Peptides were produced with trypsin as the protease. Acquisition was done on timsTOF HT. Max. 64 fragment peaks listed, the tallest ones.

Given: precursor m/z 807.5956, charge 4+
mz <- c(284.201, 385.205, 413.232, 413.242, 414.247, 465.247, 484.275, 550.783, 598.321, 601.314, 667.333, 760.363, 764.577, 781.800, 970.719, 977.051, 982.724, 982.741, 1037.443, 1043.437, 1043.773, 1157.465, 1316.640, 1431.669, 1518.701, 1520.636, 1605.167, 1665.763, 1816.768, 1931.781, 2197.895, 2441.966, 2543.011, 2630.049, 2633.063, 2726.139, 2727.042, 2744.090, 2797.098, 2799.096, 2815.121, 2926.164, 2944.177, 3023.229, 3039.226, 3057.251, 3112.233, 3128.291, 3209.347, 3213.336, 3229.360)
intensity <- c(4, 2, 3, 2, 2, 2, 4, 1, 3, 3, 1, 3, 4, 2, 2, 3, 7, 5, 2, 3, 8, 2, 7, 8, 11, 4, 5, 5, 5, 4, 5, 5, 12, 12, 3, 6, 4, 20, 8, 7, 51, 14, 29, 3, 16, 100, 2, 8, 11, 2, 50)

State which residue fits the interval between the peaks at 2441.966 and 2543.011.
Gap 101.045: threonine (T), residue mass 101.048.

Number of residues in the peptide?
Peptide length = 28 residues.

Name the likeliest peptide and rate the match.
VALEANSTEDEHDC(triox)FSDDTHHTLFFNGK (90%)

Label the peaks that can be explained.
{"3057.25": "y26", "2815.12": "y24", "2944.18": "y25", "2744.09": "y23", "3039.23": "y26-H2O", "2926.16": "y25-H2O", "2543.01": "y21", "2630.05": "y22", "1518.70": "y13", "3128.29": "y27", "2797.10": "y24-H2O", "1431.67": "y12", "1043.77": "y27^3 13C", "1316.64": "y11", "2441.97": "y20", "1665.76": "y14", "1816.77": "y15", "2197.90": "y18", "2727.04": "y23-NH3", "1931.78": "y16", "484.28": "b5", "601.31": "y10^2", "598.32": "b6", "1043.44": "y27^3", "781.80": "b14^2", "465.25": "y4", "413.24": "b4", "550.78": "y9^2"}

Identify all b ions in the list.
b4, b5, b6 and b14.

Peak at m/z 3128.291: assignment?
That peak, m/z 3128.291, is y27: the last 27 residues (ALEANSTEDEHDCFSDDTHHTLFFNGK), charge 1+.

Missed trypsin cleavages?
No missed sites.